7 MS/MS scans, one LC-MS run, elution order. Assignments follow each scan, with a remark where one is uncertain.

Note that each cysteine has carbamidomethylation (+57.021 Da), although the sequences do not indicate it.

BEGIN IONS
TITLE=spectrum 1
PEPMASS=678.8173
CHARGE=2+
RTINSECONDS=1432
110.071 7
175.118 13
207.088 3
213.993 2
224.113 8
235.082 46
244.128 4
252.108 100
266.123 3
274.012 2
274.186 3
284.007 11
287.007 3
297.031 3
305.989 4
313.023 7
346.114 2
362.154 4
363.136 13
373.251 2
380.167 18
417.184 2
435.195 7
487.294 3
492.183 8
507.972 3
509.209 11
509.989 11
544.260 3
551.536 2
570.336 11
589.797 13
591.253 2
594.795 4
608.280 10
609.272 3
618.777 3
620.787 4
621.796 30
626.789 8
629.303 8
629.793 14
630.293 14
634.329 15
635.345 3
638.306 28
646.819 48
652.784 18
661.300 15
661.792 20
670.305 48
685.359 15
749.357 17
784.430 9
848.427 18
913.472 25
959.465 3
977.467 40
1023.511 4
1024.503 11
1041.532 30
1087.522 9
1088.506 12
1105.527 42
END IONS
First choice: NHQEVDM(ox)NVVR (99%)
Molecular formula: C54H89N19O20S
Theoretical neutral mass: 1355.6252 Da
Bond coverage: 10 of 10
Measured neutral mass: 1355.620 Da
Fragment matches: 110.07 (imm(H)) | 175.12 (y1) | 224.11 (a2) | 235.08 (b2-NH3) | 252.11 (b2) | 266.12 (internal HQ) | 274.19 (y2) | 362.15 (b6 2+) | 363.14 (b3-NH3) | 373.25 (y3) | 380.17 (b3) | 487.29 (y4) | 492.18 (b4-NH3) | 509.21 (b4) | 544.26 (y9-H2O 2+) | 570.34 (y5-CH4SO) | 589.80 (y10-CH4SO 2+) | 591.25 (b5-NH3) | 608.28 (b5) | 621.80 (y10 2+) | 634.33 (y5) | 646.82 (precursor-CH4SO 2+) | 670.31 (precursor-NH3 2+) | 685.36 (y6-CH4SO) | 749.36 (y6) | 784.43 (y7-CH4SO) | 848.43 (y7) | 913.47 (y8-CH4SO) | 959.47 (y8-H2O) | 977.47 (y8) | 1041.53 (y9-CH4SO) | 1087.52 (y9-H2O) | 1088.51 (y9-NH3) | 1105.53 (y9)

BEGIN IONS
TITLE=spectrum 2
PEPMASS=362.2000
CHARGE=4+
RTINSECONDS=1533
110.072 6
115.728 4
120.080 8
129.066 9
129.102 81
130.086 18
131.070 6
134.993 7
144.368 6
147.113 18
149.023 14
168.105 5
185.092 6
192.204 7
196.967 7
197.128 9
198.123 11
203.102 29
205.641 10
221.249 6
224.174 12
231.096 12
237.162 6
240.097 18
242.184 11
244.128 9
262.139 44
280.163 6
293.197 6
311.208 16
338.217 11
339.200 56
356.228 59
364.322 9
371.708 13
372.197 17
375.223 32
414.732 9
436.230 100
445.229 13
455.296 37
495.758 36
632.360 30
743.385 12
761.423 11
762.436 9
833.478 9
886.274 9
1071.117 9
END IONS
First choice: KLNVTEQEKIDK as its M+1 isotope (80%); KLNVTEQ(deam)EKIDK (10%)
The extra dalton could be deamidation or an isotope peak.
Measured neutral mass: 1444.771 Da (M+1 peak)
Fragment matches (best match): 129.10 (y1-H2O) | 130.09 (y1-NH3) | 147.11 (y1) | 203.10 (internal TE-CO) | 224.17 (b2-H2O) | 231.10 (internal TE) | 242.18 (b2) | 244.13 (y2-H2O) | 262.14 (y2) | 338.22 (b3-H2O) | 339.20 (b3-NH3) | 356.23 (b3) | 371.71 (y6-H2O 2+) | 372.20 (y6-NH3 2+) | 375.22 (y3) | 436.23 (y7-H2O 2+) | 445.23 (y7 2+) | 455.30 (b4) | 495.76 (y8 2+) | 632.36 (y5) | 743.39 (y6-NH3)

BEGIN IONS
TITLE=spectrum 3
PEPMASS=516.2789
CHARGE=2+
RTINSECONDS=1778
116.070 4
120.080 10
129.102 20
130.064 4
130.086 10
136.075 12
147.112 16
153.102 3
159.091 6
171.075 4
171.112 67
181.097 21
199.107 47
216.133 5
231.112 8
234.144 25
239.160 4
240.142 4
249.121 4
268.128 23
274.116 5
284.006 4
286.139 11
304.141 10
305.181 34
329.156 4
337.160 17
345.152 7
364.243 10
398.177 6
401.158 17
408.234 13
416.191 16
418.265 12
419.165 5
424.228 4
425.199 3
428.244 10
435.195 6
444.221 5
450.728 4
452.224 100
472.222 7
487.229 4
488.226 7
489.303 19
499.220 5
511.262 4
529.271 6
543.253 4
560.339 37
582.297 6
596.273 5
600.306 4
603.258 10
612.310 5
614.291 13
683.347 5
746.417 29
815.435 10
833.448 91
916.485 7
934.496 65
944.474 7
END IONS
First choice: PTSWAAIASK (99%)
Molecular formula: C47H74N12O14
Theoretical neutral mass: 1030.5447 Da
Bond coverage: 9 of 9
Measured neutral mass: 1030.543 Da
Fragment matches: 129.10 (y1-H2O) | 130.09 (y1-NH3) | 147.11 (y1) | 159.09 (imm(W)) | 171.11 (a2) | 181.10 (b2-H2O) | 199.11 (b2) | 216.13 (y2-H2O) | 234.14 (y2) | 268.13 (b3-H2O) | 274.12 (internal SW) | 286.14 (b3) | 305.18 (y3) | 345.15 (internal SWA) | 416.19 (internal SWAA) | 418.27 (y4) | 444.22 (a4) | 472.22 (b4) | 489.30 (y5) | 543.25 (b5) | 560.34 (y6) | 614.29 (b6) | 746.42 (y7) | 815.44 (y8-H2O) | 833.45 (y8) | 916.49 (y9-H2O) | 934.50 (y9)

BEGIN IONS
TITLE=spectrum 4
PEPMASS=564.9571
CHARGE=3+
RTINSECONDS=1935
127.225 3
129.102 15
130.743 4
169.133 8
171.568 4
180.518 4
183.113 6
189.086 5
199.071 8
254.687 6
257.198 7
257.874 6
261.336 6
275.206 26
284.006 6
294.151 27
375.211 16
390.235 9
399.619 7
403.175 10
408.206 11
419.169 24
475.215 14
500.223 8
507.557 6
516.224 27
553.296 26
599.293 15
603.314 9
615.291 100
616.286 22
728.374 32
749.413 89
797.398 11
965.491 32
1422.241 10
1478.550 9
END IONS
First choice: RM(ox)DPVLSEPVYDKK (99%)
Molecular formula: C74H121N19O24S
Theoretical neutral mass: 1691.8553 Da
Bond coverage: 9 of 13
Measured neutral mass: 1691.849 Da
Fragment matches: 129.10 (y1-H2O) | 257.20 (y2-H2O) | 275.21 (y2) | 375.21 (y6 2+) | 390.24 (y3) | 408.21 (b7 2+) | 419.17 (b3) | 475.22 (internal PVYD) | 516.22 (b4) | 553.30 (y4) | 603.31 (internal PVYDK) | 615.29 (b5) | 728.37 (b6) | 749.41 (y6) | 797.40 (b7-H2O) | 965.49 (y8)

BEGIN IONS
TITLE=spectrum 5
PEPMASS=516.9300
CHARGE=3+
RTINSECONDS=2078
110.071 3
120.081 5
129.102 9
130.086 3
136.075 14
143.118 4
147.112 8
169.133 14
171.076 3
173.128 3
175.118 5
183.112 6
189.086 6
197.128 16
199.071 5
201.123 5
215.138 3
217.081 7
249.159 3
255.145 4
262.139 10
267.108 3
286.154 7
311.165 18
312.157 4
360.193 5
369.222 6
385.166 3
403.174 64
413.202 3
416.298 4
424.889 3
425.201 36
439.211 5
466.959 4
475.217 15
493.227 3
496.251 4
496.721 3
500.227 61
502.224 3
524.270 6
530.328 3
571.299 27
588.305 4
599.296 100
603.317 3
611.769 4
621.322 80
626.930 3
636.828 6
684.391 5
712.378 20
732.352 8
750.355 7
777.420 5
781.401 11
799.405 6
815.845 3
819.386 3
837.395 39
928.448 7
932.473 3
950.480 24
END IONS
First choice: RMDPVLSEPVYDK (99%)
Molecular formula: C68H109N17O22S
Theoretical neutral mass: 1547.7654 Da
Bond coverage: 10 of 12
Measured neutral mass: 1547.768 Da
Fragment matches: 129.10 (y1-H2O) | 130.09 (y1-NH3) | 136.08 (imm(Y)) | 147.11 (y1) | 169.13 (internal PV-CO) | 173.13 (internal LS-CO) | 183.11 (internal LS-H2O) | 189.09 (internal SE-CO) | 197.13 (internal PV) | 199.07 (internal SE-H2O) | 201.12 (internal LS) | 217.08 (internal SE) | 262.14 (y2) | 311.17 (y5 2+) | 312.16 (internal DPV) | 360.19 (internal PVY) | 385.17 (b3-H2O) | 403.17 (b3) | 413.20 (internal SEPV) | 425.20 (y3) | 475.22 (internal PVYD) | 500.23 (b4) | 524.27 (y4) | 571.30 (a5) | 599.30 (b5) | 603.32 (y5-H2O) | 621.32 (y5) | 712.38 (b6) | 732.35 (y6-H2O) | 781.40 (b7-H2O) | 799.41 (b7) | 819.39 (y7-H2O) | 837.40 (y7) | 928.45 (b8) | 932.47 (y8-H2O) | 950.48 (y8)

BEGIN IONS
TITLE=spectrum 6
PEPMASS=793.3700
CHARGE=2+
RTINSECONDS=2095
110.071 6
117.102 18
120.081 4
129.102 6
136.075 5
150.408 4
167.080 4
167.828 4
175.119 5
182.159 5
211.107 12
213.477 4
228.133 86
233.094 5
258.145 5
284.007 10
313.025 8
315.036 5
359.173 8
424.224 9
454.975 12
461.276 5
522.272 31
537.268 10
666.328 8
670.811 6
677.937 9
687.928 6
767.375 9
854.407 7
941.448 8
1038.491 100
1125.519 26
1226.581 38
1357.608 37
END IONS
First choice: VQMTSPSSTGSPMFK as its M+1 isotope (90%)
Molecular formula: C67H109N17O23S2
Theoretical neutral mass: 1583.7324 Da
Bond coverage: 9 of 14
Measured neutral mass: 1584.725 Da (M+1 peak)
Fragment matches: 120.08 (imm(F)) | 129.10 (y1-H2O) | 211.11 (b2-NH3) | 228.13 (b2) | 233.09 (internal MT) | 359.17 (b3) | 522.27 (y4) | 666.33 (y6) | 767.38 (y7) | 854.41 (y8) | 941.45 (y9) | 1038.49 (y10) | 1125.52 (y11) | 1226.58 (y12) | 1357.61 (y13)

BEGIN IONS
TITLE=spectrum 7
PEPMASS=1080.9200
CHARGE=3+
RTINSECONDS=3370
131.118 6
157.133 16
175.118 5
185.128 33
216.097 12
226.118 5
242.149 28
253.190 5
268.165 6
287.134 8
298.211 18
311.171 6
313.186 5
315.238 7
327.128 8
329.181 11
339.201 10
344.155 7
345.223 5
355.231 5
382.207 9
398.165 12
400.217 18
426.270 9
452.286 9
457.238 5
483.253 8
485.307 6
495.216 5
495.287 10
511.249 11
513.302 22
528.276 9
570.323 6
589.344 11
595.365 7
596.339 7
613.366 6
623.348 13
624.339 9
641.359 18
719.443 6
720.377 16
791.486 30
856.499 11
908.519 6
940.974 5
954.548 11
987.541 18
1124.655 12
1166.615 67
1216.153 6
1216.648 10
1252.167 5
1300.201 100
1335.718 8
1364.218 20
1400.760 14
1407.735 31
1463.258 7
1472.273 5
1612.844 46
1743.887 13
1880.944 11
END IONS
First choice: ALLQSGAPAVPQLLHMPDFEGLYPVHLAVR as its M+1 isotope (90%)
Molecular formula: C150H235N39O39S
Theoretical neutral mass: 3238.7325 Da
Bond coverage: 18 of 29
Measured neutral mass: 3239.738 Da (M+1 peak)
Fragment matches: 157.13 (a2) | 175.12 (y1) | 185.13 (b2) | 216.10 (internal QS) | 226.12 (internal PQ) | 242.15 (internal LQ) | 268.17 (internal PAV) | 298.21 (b3) | 311.17 (internal LQS-H2O) | 329.18 (internal LQS) | 339.20 (internal PQL) | 344.16 (internal QSGA) | 345.22 (y3) | 355.23 (internal LLQ) | 426.27 (b4) | 452.29 (internal PQLL) | 485.31 (a5) | 495.29 (b5-H2O) | 513.30 (b5) | 570.32 (b6) | 589.34 (internal PQLLH) | 595.37 (y5) | 613.37 (a7) | 623.35 (b7-H2O) | 624.34 (b7-NH3) | 641.36 (b7) | 791.49 (y7) | 908.52 (b10) | 940.97 (y16 2+) | 954.55 (y8) | 1124.66 (y10) | 1166.62 (y20 2+) | 1216.15 (y21 2+) | 1216.65 (y21 2+ isotope) | 1300.20 (y23 2+) | 1335.72 (y24 2+) | 1364.22 (y25 2+) | 1400.76 (y12) | 1407.74 (y26 2+) | 1463.26 (y27-NH3 2+) | 1612.84 (y14) | 1743.89 (y15) | 1880.94 (y16)

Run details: The specimen is from Homo sapiens. Proteolysis was carried out with trypsin. Fragmentation mode: HCD.